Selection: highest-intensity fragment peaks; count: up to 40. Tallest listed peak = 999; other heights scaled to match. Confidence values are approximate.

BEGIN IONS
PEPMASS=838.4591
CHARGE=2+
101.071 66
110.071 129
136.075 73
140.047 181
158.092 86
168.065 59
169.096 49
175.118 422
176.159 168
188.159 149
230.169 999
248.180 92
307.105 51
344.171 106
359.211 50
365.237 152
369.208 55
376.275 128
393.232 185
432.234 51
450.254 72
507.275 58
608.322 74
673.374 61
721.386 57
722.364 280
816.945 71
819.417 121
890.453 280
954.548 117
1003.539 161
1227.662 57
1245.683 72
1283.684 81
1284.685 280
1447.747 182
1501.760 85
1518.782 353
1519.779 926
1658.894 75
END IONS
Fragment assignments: 175.12 y1+, 432.23 y3+, 673.37 y5+, 954.55 y8+, 1283.68 y12+, 393.23 b1+, 450.25 b2+, 507.28 b3+, 608.32 b4+, 722.36 b5+, 819.42 b6+, 890.45 b7+, 1003.54 b8+, 158.09 y1-NH3+, 344.17 y2-NH3+, 1227.66 b10-NH3+, 365.24 a1+, 101.07 Q immonium, 136.08 Y immonium, 230.17 whole tag
Interpretation: (+229.16)-YGGTNPAIIQAWR (prob. 0.99)
PTMs: a TMT 6/10/11-plex tag on the N-terminus
Chemical formula: C74[13C]4H119N20[15N]O20
Precursor error: -0.5 ppm
Share of listed intensity explained: 52%
Backbone bonds with an ion: 10 of 12
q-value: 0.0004
Taxon: Nematostella vectensis
Observed mass: 1674.904 Da
Residues whose order the peaks leave open: I9-Q10, A11-W12

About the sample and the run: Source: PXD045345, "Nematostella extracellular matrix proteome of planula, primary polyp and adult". Sample origin: Nematostella vectensis. Sample conditions: material: decellularized mesoglea (extracellular matrix). Digestion protease: trypsin. Spectrometer: Q Exactive.